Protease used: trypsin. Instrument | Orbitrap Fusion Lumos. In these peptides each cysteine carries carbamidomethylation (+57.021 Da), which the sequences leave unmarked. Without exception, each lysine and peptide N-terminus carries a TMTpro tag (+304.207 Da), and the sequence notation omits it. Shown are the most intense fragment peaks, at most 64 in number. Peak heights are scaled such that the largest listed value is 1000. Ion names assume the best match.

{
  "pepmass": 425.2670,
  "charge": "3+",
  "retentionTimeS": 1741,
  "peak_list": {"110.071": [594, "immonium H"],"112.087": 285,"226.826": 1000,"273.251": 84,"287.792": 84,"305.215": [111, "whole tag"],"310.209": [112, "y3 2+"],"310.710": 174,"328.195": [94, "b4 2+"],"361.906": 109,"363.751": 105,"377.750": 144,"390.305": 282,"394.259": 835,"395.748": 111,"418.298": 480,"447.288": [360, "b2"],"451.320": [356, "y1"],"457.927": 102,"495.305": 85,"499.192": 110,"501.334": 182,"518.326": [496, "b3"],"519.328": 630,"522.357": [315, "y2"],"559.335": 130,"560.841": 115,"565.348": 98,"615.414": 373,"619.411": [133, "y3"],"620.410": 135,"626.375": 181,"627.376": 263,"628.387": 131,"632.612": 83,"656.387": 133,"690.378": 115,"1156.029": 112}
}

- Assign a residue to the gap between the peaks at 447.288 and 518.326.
  The distance between the peaks is 71.038, which fits the residue mass of alanine (A), 71.037.

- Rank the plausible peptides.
  AAAHPAK
Confidence: firm